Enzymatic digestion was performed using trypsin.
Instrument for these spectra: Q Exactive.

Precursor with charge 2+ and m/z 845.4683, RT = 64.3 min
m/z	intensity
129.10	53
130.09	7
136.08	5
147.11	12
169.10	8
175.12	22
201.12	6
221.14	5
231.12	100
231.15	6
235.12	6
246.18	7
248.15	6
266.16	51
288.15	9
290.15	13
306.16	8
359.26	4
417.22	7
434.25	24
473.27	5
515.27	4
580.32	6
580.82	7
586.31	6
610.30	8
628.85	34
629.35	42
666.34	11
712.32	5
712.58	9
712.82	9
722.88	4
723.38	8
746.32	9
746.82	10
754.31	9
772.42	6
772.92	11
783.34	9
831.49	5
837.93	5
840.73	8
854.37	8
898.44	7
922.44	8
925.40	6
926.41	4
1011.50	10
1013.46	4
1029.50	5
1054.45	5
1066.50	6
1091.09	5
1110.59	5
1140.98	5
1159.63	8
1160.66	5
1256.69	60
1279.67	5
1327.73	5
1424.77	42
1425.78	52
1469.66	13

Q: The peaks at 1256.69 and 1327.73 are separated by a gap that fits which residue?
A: It works out to 71.04, which fits alanine (A) (residue mass 71.04).

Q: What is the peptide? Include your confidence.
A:
  KHPAPPPSNYEILVK (confidence 99%)

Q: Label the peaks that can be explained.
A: 129.10 = y1-H2O; 130.09 = y1-NH3; 136.08 = Y immonium; 147.11 = y1; 246.18 = y2; 248.15 = b2-H2O; 266.16 = b2; 306.16 = HPA internal; 359.26 = y3; 417.22 = b4-NH3; 434.25 = b4; 580.32 = y10^2; 580.82 = y10^2 13C; 628.85 = y11^2; 629.35 = y11^2 13C; 666.34 = b12^2; 722.88 = b13^2; 723.38 = b13^2 13C; 772.42 = b14^2; 1159.63 = y10; 1256.69 = y11; 1327.73 = y12; 1424.77 = y13; 1425.78 = y13 13C

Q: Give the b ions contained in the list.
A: b2, b4, b12, b13 and b14.

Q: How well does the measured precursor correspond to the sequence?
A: That is an error of -1.7 ppm, since the calculated m/z is 845.4698.